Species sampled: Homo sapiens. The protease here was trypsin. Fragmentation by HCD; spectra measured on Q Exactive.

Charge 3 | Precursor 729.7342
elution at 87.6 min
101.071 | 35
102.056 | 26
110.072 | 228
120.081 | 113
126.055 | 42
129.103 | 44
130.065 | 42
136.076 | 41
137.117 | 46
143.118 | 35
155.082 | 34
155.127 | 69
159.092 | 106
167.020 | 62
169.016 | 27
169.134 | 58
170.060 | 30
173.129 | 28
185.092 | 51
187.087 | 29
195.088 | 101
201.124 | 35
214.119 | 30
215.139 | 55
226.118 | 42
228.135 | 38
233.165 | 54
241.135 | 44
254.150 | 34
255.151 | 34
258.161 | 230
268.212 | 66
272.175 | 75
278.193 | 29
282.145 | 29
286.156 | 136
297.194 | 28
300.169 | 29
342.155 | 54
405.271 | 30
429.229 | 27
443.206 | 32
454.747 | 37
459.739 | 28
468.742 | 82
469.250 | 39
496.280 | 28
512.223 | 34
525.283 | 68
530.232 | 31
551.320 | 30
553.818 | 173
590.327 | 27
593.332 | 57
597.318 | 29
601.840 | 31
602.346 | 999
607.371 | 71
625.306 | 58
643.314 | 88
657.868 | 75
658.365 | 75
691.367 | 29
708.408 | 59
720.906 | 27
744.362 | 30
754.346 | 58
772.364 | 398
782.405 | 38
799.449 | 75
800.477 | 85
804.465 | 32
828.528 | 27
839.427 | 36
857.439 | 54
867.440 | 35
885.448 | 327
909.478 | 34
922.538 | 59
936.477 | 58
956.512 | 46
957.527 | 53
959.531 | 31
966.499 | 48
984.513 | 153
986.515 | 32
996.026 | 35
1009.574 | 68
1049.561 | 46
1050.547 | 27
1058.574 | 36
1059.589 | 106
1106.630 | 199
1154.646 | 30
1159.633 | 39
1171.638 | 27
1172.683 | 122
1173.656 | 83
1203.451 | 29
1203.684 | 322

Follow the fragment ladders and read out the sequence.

The neutral mass of the precursor (m/z 729.7342, 3+) is 2186.181 Da.

y series (read from the C-terminus; start 19.018, water plus a proton):
y1 155.127: +136.109 = K(+8.01)
y2 268.212: +113.085 = L/I
y3 405.271: +137.059 = H
y5 607.371: +202.100 = a mass that would fit T + T
y6 708.408: +101.037 = T
y8 922.538: +214.130 = a gap (could be L/I + T, in either order)
y9 1009.574: +87.036 = S
y10 1106.630: +97.056 = P
y11 1203.684: +97.054 = P
From the last y ion up to MH+: 983.50 = a gap of unknown composition

Series: b; read from: N-terminus; start: a proton (1.007):
b2 195.088: +194.081 = a gap (could be G + H, in either order)
b3 342.155: +147.067 = F
b4 443.206: +101.051 = T
b5 530.232: +87.026 = S
b6 643.314: +113.082 = L/I
b7 772.364: +129.050 = E
b8 885.448: +113.084 = L/I
b9 984.513: +99.065 = V

That gives <gap 194.081>FTSLELVPPS<gap 214.130>T<gap 202.100>HLK[Label:13C(6)15N(2)]; these steps do not settle the rest. Each L may be isoleucine.

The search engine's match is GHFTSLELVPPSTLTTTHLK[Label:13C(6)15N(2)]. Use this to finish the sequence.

194.081: GH, 194.080 by calculation
214.130: TL, 214.132 by calculation
202.100: TT, 202.095 by calculation
The peptide's calculated mass is 2186.183 Da.

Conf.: 0.99
Peak labels:
* 102.06 = imm E
* 110.07 = imm H
* 120.08 = imm F
* 137.12 = y1-H2O
* 155.13 = y1
* 173.13 = internal SL-CO
* 185.09 = internal PS
* 195.09 = b2
* 201.12 = internal SL
* 215.14 = internal TL
* 268.21 = y2
* 282.15 = internal PPS
* 342.16 = b3
* 405.27 = y3
* 443.21 = b4
* 496.28 = y9-H2O++
* 512.22 = b5-H2O
* 530.23 = b5
* 553.82 = y10++
* 593.33 = y11-H2O++
* 602.35 = y11++
* 607.37 = y5
* 625.31 = b6-H2O
* 643.31 = b6
* 708.41 = y6
* 754.35 = b7-H2O
* 772.36 = b7
* 804.47 = y7-NH3
* 867.44 = b8-H2O
* 885.45 = b8
* 922.54 = y8
* 966.50 = b9-H2O
* 984.51 = b9
* 1009.57 = y9
* 1106.63 = y10
* 1203.68 = y11